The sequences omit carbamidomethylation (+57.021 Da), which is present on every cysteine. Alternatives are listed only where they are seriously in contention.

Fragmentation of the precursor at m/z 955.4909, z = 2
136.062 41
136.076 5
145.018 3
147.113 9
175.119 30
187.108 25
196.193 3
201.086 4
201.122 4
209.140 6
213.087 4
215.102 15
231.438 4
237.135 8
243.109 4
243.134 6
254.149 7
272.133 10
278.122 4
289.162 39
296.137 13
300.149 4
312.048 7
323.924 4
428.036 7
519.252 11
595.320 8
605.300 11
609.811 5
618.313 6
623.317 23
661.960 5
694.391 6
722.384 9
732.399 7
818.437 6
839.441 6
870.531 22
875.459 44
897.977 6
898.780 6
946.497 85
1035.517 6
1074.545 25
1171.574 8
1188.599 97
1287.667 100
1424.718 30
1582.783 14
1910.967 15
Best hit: DVLGTHVNQAGSLVTENR (prob. 0.99)
Modified residues: none; Chemical formula: C79H132N26O29; Error: +1.0 ppm; Observed mass: 1908.967 Da; Order taken from the database: G4-T5, S12-V14, T15-E16
Peak labels:
136.062 41 ?
136.076 5 ?
145.018 3 ?
147.113 9 ?
175.119 30 y1+
187.108 25 a2+
196.193 3 ?
201.086 4 ?
201.122 4 int SL
209.140 6 int HV-CO
213.087 4 ?
215.102 15 b2+
231.438 4 ?
237.135 8 int HV
243.109 4 int NQ
243.134 6 ?
254.149 7 ?
272.133 10 y2-NH3+
278.122 4 ?
289.162 39 y2+
296.137 13 int GTH
300.149 4 ?
312.048 7 ?
323.924 4 ?
428.036 7 ?
519.252 11 y4+
595.320 8 a6+
605.300 11 b6-H2O+
609.811 5 ?
618.313 6 ?
623.317 23 b6+
661.960 5 ?
694.391 6 a7+
722.384 9 b7+
732.399 7 ?
818.437 6 y7+
839.441 6 y16-H2O++
870.531 22 ?
875.459 44 y8+
897.977 6 y17++
898.780 6 ?
946.497 85 y9+
1035.517 6 b10+
1074.545 25 y10+
1171.574 8 y11-NH3+
1188.599 97 y11+
1287.667 100 y12+
1424.718 30 y13+
1582.783 14 y15+
1910.967 15 ?

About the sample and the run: Conditions of this sample: organism: Bacillus sp. The peptides come from proteins digested with trypsin.